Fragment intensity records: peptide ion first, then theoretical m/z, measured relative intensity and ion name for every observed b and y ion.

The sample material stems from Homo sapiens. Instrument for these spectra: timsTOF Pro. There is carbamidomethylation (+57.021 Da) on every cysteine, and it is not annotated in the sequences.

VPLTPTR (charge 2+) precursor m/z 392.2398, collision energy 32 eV
373.219, 100 (y3); 411.260, 4 (b4); 474.267, 37 (y4); 587.351, 57 (y5); 684.404, 16 (y6)

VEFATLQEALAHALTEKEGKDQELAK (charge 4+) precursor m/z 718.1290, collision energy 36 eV
229.118, 91 (b2); 573.312, 100 (y10++); 588.335, 72 (y5); 661.356, 42 (b6); 688.357, 47 (y12++)
703.362, 55 (y6); 744.899, 89 (y13++); 780.417, 81 (y14++); 848.947, 58 (y15++); 918.457, 58 (b8)
941.007, 61 (y17++); 976.526, 72 (y18++); 1017.521, 27 (y9); 1041.047, 41 (y19++); 1105.077, 59 (y20++)
1145.616, 48 (y10); 1247.661, 54 (y23++); 1274.659, 72 (y11)

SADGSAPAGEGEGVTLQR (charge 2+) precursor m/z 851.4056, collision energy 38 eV
331.125, 68 (b4); 416.262, 59 (y3); 489.194, 75 (b6); 517.309, 64 (y4); 586.247, 85 (b7)
657.284, 54 (b8); 673.399, 98 (y6); 714.305, 100 (b9); 843.348, 60 (b10); 859.463, 63 (y8)
1045.527, 76 (y10); 1213.617, 43 (y12); 1284.654, 41 (y13)

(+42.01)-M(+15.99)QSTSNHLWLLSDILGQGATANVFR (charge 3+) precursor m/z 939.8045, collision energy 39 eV
318.112, 42 (b2); 421.256, 29 (y3); 506.192, 42 (b4); 510.765, 99 (y10++); 606.336, 46 (y5)
628.790, 100 (b10++); 685.332, 77 (b11++); 707.383, 47 (y6); 724.878, 65 (y14++); 728.848, 46 (b12++)
778.421, 38 (y7); 786.362, 59 (b13++); 835.442, 44 (y8); 837.962, 66 (y16++); 842.904, 52 (b14++)
899.446, 79 (b15++); 957.409, 37 (b8); 963.501, 100 (y9); 1020.496, 51 (b18++); 1020.522, 67 (y10)
1106.539, 32 (b20++); 1133.606, 75 (y11); 1143.489, 40 (b9); 1256.573, 33 (b10); 1361.717, 33 (y13)
1369.657, 26 (b11); 1684.800, 16 (b14)

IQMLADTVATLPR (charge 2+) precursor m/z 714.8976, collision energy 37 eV
242.150, 97 (b2); 373.190, 68 (b3); 486.274, 68 (b4); 486.303, 79 (y4); 557.312, 69 (b5)
557.341, 47 (y5); 656.409, 86 (y6); 757.457, 79 (y7); 872.455, 31 (b8); 872.484, 25 (y8)
943.492, 93 (b9); 943.521, 100 (y9); 1056.605, 41 (y10); 1187.645, 68 (y11)

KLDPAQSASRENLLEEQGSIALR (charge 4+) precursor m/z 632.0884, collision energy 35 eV
357.213, 67 (b3); 359.240, 71 (y3); 472.324, 75 (y4); 525.303, 45 (b5); 616.378, 68 (y6)
649.328, 96 (b12++); 705.870, 63 (b13++); 744.436, 47 (y7); 762.412, 100 (b14++); 826.934, 89 (b15++)
873.479, 49 (y8); 891.455, 62 (b16++); 1002.521, 43 (y9)

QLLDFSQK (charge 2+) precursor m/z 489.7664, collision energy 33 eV
275.171, 89 (y2); 362.203, 100 (y3); 509.272, 61 (y4); 624.299, 64 (y5); 737.383, 36 (y6)

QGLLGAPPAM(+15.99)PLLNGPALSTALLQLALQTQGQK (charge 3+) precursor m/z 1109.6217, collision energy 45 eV
299.171, 85 (b3); 332.193, 39 (y3); 469.277, 50 (b5); 540.314, 48 (b6); 561.299, 16 (y5)
689.358, 39 (y6); 802.442, 39 (y7); 805.457, 30 (b9); 873.479, 35 (y8); 952.492, 36 (b10)
986.563, 36 (y9); 1026.576, 100 (y20++); 1114.621, 56 (y10); 1162.629, 38 (b12); 1227.706, 75 (y11)
1275.713, 43 (b13); 1340.790, 67 (y12)

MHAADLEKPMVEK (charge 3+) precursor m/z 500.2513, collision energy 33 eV
269.107, 49 (b2); 375.224, 85 (y3); 411.181, 59 (b4); 497.245, 82 (b9++); 506.264, 30 (y4)
526.208, 23 (b5); 562.765, 63 (b10++); 603.317, 100 (y5); 612.299, 54 (b11++); 639.292, 7 (b6)
768.334, 83 (b7)

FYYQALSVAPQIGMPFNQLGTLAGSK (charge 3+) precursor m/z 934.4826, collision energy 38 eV
311.139, 73 (b2); 576.335, 53 (y6); 602.261, 59 (b4); 616.835, 100 (y12++); 633.357, 62 (y7)
673.298, 63 (b5); 710.866, 35 (y14++); 746.441, 47 (y8); 786.382, 53 (b6); 873.414, 71 (b7)
874.499, 31 (y9); 879.964, 64 (y17++); 972.483, 46 (b8); 1043.520, 88 (b9); 1100.593, 41 (y22++)
1232.663, 17 (y12); 1363.704, 24 (y13)

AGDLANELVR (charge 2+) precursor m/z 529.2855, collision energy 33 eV
244.093, 33 (b3); 357.177, 22 (b4); 387.271, 25 (y3); 428.214, 29 (b5); 516.314, 16 (y4)
630.357, 28 (y5); 701.394, 100 (y6); 814.478, 16 (y7); 929.505, 16 (y8); 986.527, 26 (y9)

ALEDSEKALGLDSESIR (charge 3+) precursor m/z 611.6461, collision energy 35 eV
429.198, 59 (b4); 504.278, 75 (y4); 530.785, 100 (y10++); 591.310, 90 (y5); 706.337, 65 (y6)
760.384, 80 (y14++); 773.368, 49 (b7); 824.905, 89 (y15++); 876.442, 47 (y8); 989.526, 87 (y9)
1188.658, 62 (y11); 1404.733, 30 (y13)

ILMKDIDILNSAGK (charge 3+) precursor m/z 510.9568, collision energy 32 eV
275.171, 48 (y3); 362.203, 71 (y4); 476.246, 60 (y5); 486.311, 52 (b4); 587.327, 87 (y11++)
589.330, 45 (y6); 601.338, 46 (b5); 702.414, 100 (y7); 817.441, 56 (y8); 829.449, 42 (b7)
930.525, 24 (y9); 942.533, 23 (b8)